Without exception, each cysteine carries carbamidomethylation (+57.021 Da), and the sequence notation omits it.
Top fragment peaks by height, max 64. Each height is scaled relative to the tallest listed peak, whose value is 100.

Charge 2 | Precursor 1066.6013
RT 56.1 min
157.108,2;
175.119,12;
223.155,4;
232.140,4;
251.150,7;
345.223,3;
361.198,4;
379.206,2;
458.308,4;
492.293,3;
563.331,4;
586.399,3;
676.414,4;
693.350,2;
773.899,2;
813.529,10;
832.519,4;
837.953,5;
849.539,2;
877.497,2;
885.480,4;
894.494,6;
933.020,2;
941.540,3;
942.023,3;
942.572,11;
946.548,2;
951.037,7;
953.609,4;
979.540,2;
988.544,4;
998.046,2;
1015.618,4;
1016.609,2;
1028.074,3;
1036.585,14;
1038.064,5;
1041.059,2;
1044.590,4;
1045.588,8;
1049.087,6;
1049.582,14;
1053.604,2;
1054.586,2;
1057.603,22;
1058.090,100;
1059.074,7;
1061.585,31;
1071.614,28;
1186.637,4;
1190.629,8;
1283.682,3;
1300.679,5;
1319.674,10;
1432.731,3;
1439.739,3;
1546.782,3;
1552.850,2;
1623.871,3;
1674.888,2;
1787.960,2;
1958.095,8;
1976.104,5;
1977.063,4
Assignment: HLQLAIRNDEELNKLLGR
Estimated probability: 99%
Other candidates: none close
Monoisotopic mass: 2131.1862 Da; Error: +0.9 ppm; Bonds covered: 16 of 17; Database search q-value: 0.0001; Order not fixed by the main ion series: H1-L2
Fragment ions: 157.108 y1-H2O | 175.119 y1 | 223.155 a2 | 232.140 y2 | 251.150 b2 | 345.223 y3 | 361.198 b3-H2O | 379.206 b3 | 458.308 y4 | 492.293 b4 | 563.331 b5 | 586.399 y5 | 676.414 b6 | 773.899 b13²⁺ | 813.529 y7 | 832.519 b7 | 837.953 b14²⁺ | 877.497 y15²⁺ | 885.480 b15-H2O²⁺ | 894.494 b15²⁺ | 933.020 y16-NH3²⁺ | 941.540 y16²⁺ | 942.023 b16-H2O²⁺ | 942.572 y8 | 946.548 b8 | 951.037 b16²⁺ | 979.540 b17²⁺ | 1053.604 y9-H2O | 1054.586 y9-NH3 | 1057.603 precursor-H2O²⁺ | 1058.090 precursor-NH3²⁺ | 1061.585 b9 | 1071.614 y9 | 1186.637 y10 | 1190.629 b10 | 1283.682 y11-NH3 | 1300.679 y11 | 1319.674 b11 | 1432.731 b12 | 1439.739 y12-NH3 | 1546.782 b13 | 1552.850 y13-NH3 | 1623.871 y14-NH3 | 1674.888 b14 | 1787.960 b15 | 1958.095 b17

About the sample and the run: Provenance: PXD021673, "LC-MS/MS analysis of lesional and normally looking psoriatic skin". This sample is of Homo sapiens origin. Experimental condition: material: healthy skin; clinical group: healthy volunteer. Protease for the digest: trypsin. Instrument = Q Exactive; fragmentation = HCD.